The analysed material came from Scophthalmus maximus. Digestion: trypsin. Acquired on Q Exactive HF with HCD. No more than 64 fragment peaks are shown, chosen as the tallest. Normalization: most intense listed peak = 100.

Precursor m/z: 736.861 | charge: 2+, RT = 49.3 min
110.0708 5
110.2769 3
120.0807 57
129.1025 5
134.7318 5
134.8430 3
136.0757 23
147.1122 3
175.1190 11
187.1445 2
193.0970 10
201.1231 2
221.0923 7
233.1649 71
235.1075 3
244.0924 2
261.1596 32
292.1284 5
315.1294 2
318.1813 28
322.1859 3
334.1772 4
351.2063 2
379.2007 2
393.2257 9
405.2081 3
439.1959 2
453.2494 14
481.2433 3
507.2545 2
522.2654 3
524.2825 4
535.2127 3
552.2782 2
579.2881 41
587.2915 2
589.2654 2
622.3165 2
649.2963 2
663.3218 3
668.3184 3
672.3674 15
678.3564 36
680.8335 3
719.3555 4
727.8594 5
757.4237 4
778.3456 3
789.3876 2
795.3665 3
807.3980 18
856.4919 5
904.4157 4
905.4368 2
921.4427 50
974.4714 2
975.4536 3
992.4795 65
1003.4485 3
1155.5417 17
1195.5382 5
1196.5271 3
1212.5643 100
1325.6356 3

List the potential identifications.
#1 FLGYANEVGEAFR - secure

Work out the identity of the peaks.
mz,ion
120.0807,immonium F
136.0757,immonium Y
175.1190,y(1)
193.0970,int GY-CO
221.0923,int GY
233.1649,a(2)
235.1075,int YA
244.0924,int NE
261.1596,b(2)
292.1284,int GYA
315.1294,int ANE
318.1813,b(3)
322.1859,y(2)
334.1772,int LGY
393.2257,y(3)
453.2494,a(4)
481.2433,b(4)
522.2654,y(4)
524.2825,a(5)
552.2782,b(5)
579.2881,y(5)
649.2963,b(6)-NH3
663.3218,y(12)^2
678.3564,y(6)
727.8594,prec-H2O^2
778.3456,b(7)-NH3
789.3876,y(7)-H2O
795.3665,b(7)
807.3980,y(7)
904.4157,y(8)-NH3
921.4427,y(8)
974.4714,y(9)-H2O
975.4536,y(9)-NH3
992.4795,y(9)
1155.5417,y(10)
1195.5382,y(11)-NH3
1212.5643,y(11)
1325.6356,y(12)

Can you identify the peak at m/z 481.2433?
The ion b(4) gives the peak at m/z 481.2433; it corresponds to the first 4 residues (FLGY), charge 1+.

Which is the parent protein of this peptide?
Mitochondrial fission process protein 1 (mtfp1, A0A2U9CHV0), residues 22 to 34.

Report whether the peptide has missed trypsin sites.
None were missed.

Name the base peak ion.
At m/z 1212.5643 the ion is y(11), which denotes the last 11 residues (GYANEVGEAFR), charge 1+.